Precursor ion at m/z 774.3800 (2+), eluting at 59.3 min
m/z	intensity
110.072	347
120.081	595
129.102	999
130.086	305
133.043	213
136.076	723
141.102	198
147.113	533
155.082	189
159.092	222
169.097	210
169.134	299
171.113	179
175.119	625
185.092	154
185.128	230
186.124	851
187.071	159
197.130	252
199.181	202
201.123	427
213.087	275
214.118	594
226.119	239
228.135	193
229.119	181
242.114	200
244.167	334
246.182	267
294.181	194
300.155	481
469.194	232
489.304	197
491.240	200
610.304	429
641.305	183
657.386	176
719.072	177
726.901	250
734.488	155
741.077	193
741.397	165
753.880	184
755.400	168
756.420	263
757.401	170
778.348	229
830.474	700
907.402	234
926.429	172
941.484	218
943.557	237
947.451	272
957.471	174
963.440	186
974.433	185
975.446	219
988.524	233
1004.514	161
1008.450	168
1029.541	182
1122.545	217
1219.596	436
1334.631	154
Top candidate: NVDPPVWYDTDVK (prob. 90%)
PTMs: none | Formula: C71H102N16O23 | Theoretical neutral mass: 1546.7304 Da | Precursor error: +9.7 ppm | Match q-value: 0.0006 | Source protein: Protein HID1 (HID1, Q8IV36) | Observed mass: 1546.745 Da | Residues whose order the peaks leave open: N1-V2, P5-V6, W7-D11
Identified fragments:
m/z 129.102: y1-H2O
m/z 130.086: y1-NH3
m/z 136.076: imm Y
m/z 147.113: y1
m/z 159.092: imm W
m/z 186.124: a2
m/z 214.118: b2
m/z 246.182: y2
m/z 294.181: int(PPV)
m/z 610.304: y10²⁺
m/z 926.429: y7
m/z 1122.545: y9
m/z 1219.596: y10
m/z 1334.631: y11

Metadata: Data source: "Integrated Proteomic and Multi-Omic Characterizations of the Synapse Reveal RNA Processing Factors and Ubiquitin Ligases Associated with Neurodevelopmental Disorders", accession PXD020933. The study covers Homo sapiens and Mus musculus. The study maps the composition of the excitatory synapse by proteomics of postsynaptic density (PSD) preparations from human iPSC-derived induced neurons and third-trimester fetal human cortex. It also maps the interactors of the neurodevelopmental disorder proteins CUL3 and DDX3X by immunoprecipitation from adult mouse cortex, with IgG as control. Sample details: strain: hiPSC-derived induced neurons; material: induced neurons; time: 3 weeks; extract: postsynaptic density fraction. The protease used was trypsin. MS2 spectra: HCD, acquired on Q Exactive.